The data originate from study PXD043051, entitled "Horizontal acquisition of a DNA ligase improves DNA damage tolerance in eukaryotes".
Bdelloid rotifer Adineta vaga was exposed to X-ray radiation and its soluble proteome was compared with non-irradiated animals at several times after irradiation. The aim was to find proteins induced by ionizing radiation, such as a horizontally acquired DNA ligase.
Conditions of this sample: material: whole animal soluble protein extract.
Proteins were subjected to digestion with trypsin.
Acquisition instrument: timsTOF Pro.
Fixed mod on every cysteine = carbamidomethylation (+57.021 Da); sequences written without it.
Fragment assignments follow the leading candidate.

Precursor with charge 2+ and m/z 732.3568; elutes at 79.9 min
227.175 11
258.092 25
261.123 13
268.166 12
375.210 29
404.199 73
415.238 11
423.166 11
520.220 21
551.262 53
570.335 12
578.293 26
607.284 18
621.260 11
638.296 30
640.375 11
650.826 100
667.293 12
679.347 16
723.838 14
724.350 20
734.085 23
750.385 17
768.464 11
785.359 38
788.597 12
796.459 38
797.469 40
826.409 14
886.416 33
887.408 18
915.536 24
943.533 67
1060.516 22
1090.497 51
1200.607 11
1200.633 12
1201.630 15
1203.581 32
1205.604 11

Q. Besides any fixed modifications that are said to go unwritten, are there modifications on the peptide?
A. No, none.

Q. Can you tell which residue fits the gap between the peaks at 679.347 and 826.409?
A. Delta = 147.062; match: phenylalanine (F) (residue mass 147.068).

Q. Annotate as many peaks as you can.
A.
404.199 → y3 +PCK
551.262 → y4 +F
638.296 → y5 +S
785.359 → y6 +F
886.416 → y7 +T
1090.497 → y9 +GF
1203.581 → y10 +L
650.826 → y11^2 +P
261.123 → b2 +YP
578.293 → b5 +LGF
679.347 → b6 +T
826.409 → b7 +F
1060.516 → b9 +SF
621.260 → y5-NH3
723.838 → p-NH3^2
258.092 → PC internal
268.166 → PLG internal

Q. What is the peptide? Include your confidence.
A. YPLGFTFSFPCK 99%

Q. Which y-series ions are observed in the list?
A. y3, y4, y5, y6, y7, y9, y10 and y11.